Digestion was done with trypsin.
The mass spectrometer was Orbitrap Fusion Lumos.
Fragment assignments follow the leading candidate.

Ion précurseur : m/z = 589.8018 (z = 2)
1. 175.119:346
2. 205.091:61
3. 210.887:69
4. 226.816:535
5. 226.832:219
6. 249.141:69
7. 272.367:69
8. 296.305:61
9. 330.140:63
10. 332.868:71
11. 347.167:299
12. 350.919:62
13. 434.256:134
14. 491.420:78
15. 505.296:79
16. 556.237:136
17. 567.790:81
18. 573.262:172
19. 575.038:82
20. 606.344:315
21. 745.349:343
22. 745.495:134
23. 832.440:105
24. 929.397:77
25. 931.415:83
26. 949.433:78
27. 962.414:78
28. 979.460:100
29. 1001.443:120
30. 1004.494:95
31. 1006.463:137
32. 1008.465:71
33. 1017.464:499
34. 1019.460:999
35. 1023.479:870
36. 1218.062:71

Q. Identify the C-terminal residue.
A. Arginine, symbol R.

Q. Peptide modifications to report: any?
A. Yes, report a TMTpro tag on the N-terminus.

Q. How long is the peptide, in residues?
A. 8 residues long.

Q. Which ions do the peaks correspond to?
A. 175.119: y1 +R; 347.167: y3 +GD; 573.262: y5 +PE; 745.349: y7 +AT; 434.256: b1 +[TMTpro]-E; 505.296: b2 +A; 606.344: b3 +T; 832.440: b5 +PE; 1004.494: b7 +GD; 330.140: y3-NH3; 556.237: y5-NH3

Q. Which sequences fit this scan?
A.
- [TMTpro]-EATPEGDR - 0.95

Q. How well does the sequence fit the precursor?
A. Expected m/z 589.8023; deviation -0.8 ppm.

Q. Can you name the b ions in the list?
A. b1, b2, b3, b5 and b7.

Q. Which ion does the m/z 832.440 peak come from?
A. m/z 832.440 is b5: the first 5 residues (EATPE), charge 1+.